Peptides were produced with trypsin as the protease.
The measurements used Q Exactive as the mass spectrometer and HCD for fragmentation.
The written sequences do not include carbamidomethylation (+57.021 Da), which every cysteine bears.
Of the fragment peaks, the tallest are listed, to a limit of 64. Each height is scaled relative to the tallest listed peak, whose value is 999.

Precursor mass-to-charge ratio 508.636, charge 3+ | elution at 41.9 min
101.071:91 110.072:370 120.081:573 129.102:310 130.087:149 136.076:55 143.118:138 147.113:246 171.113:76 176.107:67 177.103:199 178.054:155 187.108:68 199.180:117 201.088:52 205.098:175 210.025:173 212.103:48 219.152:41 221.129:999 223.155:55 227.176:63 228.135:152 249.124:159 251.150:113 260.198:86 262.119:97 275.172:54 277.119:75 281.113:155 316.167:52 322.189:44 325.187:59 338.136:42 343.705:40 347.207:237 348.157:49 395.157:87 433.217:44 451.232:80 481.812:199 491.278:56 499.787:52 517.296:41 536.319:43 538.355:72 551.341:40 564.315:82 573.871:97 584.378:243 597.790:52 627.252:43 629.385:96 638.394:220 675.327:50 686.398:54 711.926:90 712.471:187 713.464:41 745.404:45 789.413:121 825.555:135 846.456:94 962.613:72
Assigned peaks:
  147.11 y1 +K
  260.20 y2 +L
  584.38 y5 +PNL
  712.47 y6 +K
  825.56 y7 +L
  962.61 y8 +H
  481.81 y8++
  538.36 y9++ +L
  573.87 y10++ +A
  638.39 y11++ +E
  711.93 y12++ +F
  249.12 b2 +TF
  129.10 y1-H2O
  130.09 y1-NH3
  629.39 y11-H2O++
  221.13 a2
  199.18 int. LL-CO
  201.09 int. EA
  212.10 int. PN
  223.16 int. LH-CO
  227.18 int. LL
  228.14 int. NL
  251.15 int. LH
  277.12 int. FE
  322.19 int. ALH
  325.19 int. PNL
  348.16 int. FEA
  451.23 int. EALH
  110.07 imm H
  120.08 imm F
ID: TFEALHLKPNLLK - 99%
Modified residues: none
Formula: C72H118N18O18
Calculated monoisotopic mass: 1522.8871 Da
Share of listed intensity explained: 65%
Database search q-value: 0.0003
Observed mass: 1522.886 Da
Order not fixed by the main ion series: P9-L11